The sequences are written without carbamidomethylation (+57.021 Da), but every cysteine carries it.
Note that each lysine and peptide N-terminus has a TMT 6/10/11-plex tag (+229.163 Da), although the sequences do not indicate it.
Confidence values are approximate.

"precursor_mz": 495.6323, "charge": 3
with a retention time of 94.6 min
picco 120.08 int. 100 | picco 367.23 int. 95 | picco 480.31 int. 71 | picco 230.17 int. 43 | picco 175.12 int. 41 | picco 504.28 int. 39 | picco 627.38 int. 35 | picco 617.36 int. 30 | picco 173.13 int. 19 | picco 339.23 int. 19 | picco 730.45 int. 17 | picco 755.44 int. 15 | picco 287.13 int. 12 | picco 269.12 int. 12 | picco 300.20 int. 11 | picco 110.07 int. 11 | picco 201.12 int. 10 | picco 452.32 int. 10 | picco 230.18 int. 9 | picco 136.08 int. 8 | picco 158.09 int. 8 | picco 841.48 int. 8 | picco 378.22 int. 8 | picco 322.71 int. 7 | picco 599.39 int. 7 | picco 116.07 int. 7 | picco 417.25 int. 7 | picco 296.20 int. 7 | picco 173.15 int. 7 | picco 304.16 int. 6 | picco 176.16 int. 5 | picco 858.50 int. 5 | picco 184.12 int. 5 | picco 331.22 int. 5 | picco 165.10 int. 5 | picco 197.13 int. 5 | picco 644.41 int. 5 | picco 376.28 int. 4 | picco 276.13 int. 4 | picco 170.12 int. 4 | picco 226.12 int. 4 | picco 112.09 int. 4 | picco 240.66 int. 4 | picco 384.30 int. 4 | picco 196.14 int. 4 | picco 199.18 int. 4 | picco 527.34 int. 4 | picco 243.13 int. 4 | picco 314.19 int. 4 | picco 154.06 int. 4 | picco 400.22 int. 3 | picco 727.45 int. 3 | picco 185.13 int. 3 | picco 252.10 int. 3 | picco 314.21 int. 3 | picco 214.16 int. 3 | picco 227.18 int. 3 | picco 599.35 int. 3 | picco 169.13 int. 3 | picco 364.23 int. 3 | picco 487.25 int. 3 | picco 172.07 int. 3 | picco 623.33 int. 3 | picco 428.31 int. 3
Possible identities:
#1 HLFQLLSIER (confidence 0.99)
Mods: only the fixed ones
Elemental formula: C66[13C]4H114N17[15N]O17
Error: +2.5 ppm
Matched intensity: 83%
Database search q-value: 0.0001
From protein: Golgi-specific brefeldin A-resistance guanine nucleotide exchange factor 1 (GBF1, Q92538)
Organism: Homo sapiens
What each peak is: 175.12: y1, 304.16: y2, 417.25: y3, 504.28: y4, 617.36: y5, 730.45: y6, 858.50: y7, 367.23: b1, 184.12: b1^2, 480.31: b2, 240.66: b2^2, 627.38: b3, 314.19: b3^2, 755.44: b4, 378.22: b4^2, 158.09: y1-17, 287.13: y2-17, 400.22: y3-17, 487.25: y4-17, 599.35: y5-18, 841.48: y7-17, 339.23: a1, 452.32: a2, 599.39: a3, 727.45: a4, 173.13: internal LS-28, 199.18: internal LL-28, 201.12: internal LS, 227.18: internal LL, 243.13: internal IE, 276.13: internal FQ, 296.20: internal LLS-18, 314.21: internal LLS, 110.07: imm(H), 112.09: imm(R-17), 120.08: imm(F), 230.17: intact tag

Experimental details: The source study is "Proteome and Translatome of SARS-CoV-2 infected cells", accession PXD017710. In terms of species, the sample is from Homo sapiens. The protein sample was treated with trypsin for digestion. Spectra were recorded on Q Exactive HF using HCD fragmentation.